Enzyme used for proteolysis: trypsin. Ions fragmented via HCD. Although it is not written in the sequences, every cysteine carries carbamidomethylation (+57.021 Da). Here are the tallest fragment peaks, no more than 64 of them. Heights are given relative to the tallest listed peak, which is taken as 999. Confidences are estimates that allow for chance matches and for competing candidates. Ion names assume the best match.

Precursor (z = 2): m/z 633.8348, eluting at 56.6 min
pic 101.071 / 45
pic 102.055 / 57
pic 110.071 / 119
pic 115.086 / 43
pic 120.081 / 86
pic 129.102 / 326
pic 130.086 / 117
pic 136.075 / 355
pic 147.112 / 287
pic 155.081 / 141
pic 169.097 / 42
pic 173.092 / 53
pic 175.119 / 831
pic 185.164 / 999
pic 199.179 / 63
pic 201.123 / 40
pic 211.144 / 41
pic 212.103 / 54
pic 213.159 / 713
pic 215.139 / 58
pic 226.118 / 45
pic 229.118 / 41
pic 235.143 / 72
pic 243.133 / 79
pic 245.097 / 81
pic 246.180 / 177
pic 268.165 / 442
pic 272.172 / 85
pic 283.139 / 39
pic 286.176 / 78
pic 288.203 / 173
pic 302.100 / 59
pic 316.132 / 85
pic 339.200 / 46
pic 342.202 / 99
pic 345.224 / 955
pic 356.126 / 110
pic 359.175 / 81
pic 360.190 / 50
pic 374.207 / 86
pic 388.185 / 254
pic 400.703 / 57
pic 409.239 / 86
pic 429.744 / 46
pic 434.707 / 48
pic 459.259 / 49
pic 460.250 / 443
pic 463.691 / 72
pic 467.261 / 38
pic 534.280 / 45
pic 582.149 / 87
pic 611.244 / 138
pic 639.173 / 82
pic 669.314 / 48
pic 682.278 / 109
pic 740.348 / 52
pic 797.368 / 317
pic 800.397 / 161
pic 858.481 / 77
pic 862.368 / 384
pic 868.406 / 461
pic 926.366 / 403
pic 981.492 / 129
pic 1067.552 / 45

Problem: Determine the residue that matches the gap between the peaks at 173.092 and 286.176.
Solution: The gap is 113.084, which matches leucine or isoleucine (L/I), residue mass 113.084.

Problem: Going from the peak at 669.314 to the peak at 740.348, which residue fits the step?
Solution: The step is 71.034; alanine (A) has residue mass 71.037 and matches it.

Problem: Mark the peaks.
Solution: y1+ 175.119; y2+ 272.172; y5+ 669.314; y6+ 740.348; y7+ 797.368; y8+ 868.406; y8++ 434.707; y9+ 981.492; b2+ 173.092; b3+ 286.176; b2-H2O+ 155.081; b3-H2O+ 268.165; imm. E 102.055; imm. H 110.071

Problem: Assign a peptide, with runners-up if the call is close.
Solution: ATLIAGAMEHPR
Chance of being right: 99%